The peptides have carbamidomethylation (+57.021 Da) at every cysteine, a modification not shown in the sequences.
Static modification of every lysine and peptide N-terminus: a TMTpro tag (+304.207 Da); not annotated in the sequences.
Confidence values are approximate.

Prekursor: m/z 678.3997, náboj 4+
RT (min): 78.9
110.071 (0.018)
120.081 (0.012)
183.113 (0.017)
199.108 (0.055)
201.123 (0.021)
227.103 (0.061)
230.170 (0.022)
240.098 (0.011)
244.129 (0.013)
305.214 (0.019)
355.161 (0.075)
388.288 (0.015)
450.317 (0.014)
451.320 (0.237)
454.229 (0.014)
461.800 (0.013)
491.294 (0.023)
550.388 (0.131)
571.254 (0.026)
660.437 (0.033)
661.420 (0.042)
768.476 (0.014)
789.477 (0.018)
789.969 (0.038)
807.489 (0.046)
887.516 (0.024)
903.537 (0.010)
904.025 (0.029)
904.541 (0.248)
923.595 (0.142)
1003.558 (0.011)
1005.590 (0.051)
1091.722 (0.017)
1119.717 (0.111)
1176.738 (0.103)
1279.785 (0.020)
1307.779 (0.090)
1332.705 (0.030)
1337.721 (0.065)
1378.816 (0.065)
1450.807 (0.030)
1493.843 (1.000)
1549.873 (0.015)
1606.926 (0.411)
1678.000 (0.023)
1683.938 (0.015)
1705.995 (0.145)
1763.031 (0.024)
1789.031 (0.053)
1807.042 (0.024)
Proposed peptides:
  WKPVGMADLVTPEQVK [99%]
Modifications: only the fixed ones
Molecular formula: C106[13C]21H207N23[15N]6O32S
Theoretical neutral mass: 2709.5709 Da
Mass error: -0.5 ppm
Matched intensity: 90%
Cleavages seen: 13 of 15
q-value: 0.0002
Identified fragments: 183.113 = internal VT-H2O | 199.108 = internal TP | 201.123 = internal VT | 227.103 = internal PE | 305.214 = intact tag | 355.161 = internal PEQ | 451.320 = y1 | 454.229 = internal PEQV | 491.294 = b1 | 550.388 = y2 | 571.254 = internal PVGMAD | 660.437 = y3-H2O | 661.420 = y3-NH3 | 789.477 = y4-H2O | 807.489 = y4 | 887.516 = y5-NH3 | 904.025 = b11++ | 904.541 = y5 | 923.595 = b2 | 1005.590 = y6 | 1091.722 = a4 | 1119.717 = b4 | 1176.738 = b5 | 1279.785 = a6 | 1307.779 = b6 | 1378.816 = b7 | 1493.843 = b8 | 1606.926 = b9 | 1678.000 = a10 | 1705.995 = b10 | 1789.031 = b11-H2O | 1807.042 = b11

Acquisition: The sample is from Rattus norvegicus. Experimental condition: material: hippocampus; time: young adult (8 weeks old at start); tmt mix: ethanol gavage and water gavage rats; fraction: 16. Enzyme used for proteolysis: trypsin. Spectra were acquired on Q Exactive HF.